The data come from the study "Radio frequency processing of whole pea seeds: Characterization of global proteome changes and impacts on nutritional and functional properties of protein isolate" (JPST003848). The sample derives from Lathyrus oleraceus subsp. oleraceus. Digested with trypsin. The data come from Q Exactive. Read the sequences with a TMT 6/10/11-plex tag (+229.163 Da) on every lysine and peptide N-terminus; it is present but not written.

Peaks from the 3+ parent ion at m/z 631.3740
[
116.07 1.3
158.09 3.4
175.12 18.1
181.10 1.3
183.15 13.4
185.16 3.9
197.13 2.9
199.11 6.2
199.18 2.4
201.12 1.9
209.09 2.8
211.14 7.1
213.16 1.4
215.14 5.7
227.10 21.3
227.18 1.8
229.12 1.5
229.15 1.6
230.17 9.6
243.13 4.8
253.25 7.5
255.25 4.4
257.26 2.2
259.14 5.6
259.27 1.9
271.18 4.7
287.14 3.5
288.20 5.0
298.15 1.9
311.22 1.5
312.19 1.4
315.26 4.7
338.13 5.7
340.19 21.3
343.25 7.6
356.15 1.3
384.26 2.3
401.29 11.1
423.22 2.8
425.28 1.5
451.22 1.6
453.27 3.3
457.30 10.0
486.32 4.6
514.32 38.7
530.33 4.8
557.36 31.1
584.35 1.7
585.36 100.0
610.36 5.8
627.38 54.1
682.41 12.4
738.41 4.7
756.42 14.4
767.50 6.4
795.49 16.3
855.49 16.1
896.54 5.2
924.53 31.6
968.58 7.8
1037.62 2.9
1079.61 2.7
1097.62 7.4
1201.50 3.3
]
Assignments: 175.12 is y1; 288.20 is y2; 401.29 is y3; 530.33 is y4; 627.38 is y5; 756.42 is y6; 855.49 is y7; 968.58 is y8; 1097.62 is y9; 343.25 is b1; 457.30 is b2; 514.32 is b3; 585.36 is b4; 682.41 is b5; 795.49 is b6; 924.53 is b7; 1037.62 is b8; 158.09 is y1-NH3; 271.18 is y2-NH3; 384.26 is y3-NH3; 610.36 is y5-NH3; 738.41 is y6-H2O; 1079.61 is y9-H2O; 315.26 is a1; 486.32 is a3; 557.36 is a4; 767.50 is a6; 896.54 is a7; 183.15 is internal-PI-CO; 185.16 is internal-LV-CO; 199.11 is internal-EP-CO; 199.18 is internal-IL-CO; 201.12 is internal-VE-CO; 209.09 is internal-EP-H2O; 211.14 is internal-PI; 213.16 is internal-LV; 215.14 is internal-IE-CO; 227.10 is internal-EP; 227.18 is internal-IL; 229.12 is internal-VE; 243.13 is internal-IE; 338.13 is internal-EPE-H2O; 340.19 is internal-PIE; 356.15 is internal-EPE; 453.27 is internal-PIEL; 230.17 is intact tag
Best candidate: INGAPIELVEPEILR (prob. 99%)
Mods: only the fixed ones; Elemental formula: C83[13C]4H147N20[15N]O25; Calculated mass: 1891.0982 Da; Precursor mass error: +1.1 ppm; Share of listed intensity explained: 92%; Source protein: 40S ribosomal protein S16 (KIW84_010238, A0A9D4YMT2); Protein positions: 48-62; Precursor neutral mass: 1891.100 Da; Order not shown by the fragments: none